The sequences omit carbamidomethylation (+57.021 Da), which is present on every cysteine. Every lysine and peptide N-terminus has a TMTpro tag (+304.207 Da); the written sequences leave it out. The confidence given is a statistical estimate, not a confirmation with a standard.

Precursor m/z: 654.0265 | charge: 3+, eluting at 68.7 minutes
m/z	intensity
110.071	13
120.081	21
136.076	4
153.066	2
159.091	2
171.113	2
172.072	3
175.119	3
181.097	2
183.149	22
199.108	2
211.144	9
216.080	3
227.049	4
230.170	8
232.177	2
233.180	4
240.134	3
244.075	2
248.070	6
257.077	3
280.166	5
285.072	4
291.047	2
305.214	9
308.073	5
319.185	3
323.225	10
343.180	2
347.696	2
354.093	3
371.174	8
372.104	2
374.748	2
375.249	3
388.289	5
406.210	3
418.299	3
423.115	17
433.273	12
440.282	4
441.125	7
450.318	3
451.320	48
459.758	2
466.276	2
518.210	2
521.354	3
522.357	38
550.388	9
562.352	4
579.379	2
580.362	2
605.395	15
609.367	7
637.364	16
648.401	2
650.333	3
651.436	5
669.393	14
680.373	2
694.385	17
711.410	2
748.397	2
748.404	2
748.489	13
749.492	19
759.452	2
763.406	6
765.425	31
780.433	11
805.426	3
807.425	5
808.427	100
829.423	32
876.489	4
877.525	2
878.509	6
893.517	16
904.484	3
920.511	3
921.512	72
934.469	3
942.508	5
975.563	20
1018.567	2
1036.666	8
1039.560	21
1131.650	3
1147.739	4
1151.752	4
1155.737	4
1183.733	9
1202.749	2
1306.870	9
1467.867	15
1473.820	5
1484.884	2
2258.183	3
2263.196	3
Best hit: QGFGNLPICM(ox)AK
ID confidence: 0.99
Not ruled out: none found
Modified residues: oxidation on M10; Monoisotopic mass: 1959.0567 Da; Backbone bonds with an ion: 10 of 11; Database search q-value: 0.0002; Stretches of unproven order: G2-F3
Ion assignments: 451.32 -> y(1); 522.36 -> y(2); 669.39 -> y(3); 829.42 -> y(4); 942.51 -> y(5); 1039.56 -> y(6); 433.27 -> b(1); 637.36 -> b(3); 694.39 -> b(4); 808.43 -> b(5); 921.51 -> b(6); 1018.57 -> b(7); 1131.65 -> b(8); 605.40 -> y(3)-64; 765.43 -> y(4)-64; 878.51 -> y(5)-64; 975.56 -> y(6)-64; 904.48 -> b(6)-17; 609.37 -> a(3); 780.43 -> a(5); 893.52 -> a(6); 172.07 -> int GN; 183.15 -> int LP-28; 211.14 -> int LP; 308.07 -> int CM(ox); 371.17 -> int PIC; 518.21 -> int PICM(ox); 120.08 -> Imm-F; 305.21 -> cleaved tag

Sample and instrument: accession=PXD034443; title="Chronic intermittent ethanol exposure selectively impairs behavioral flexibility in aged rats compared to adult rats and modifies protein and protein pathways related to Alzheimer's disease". The material is from Rattus norvegicus. The sample: material: hippocampus; time: young adult (8 weeks old at start); tmt mix: ethanol gavage and water gavage rats; fraction: 14. Enzyme used for proteolysis: trypsin. Acquisition was done on Q Exactive HF.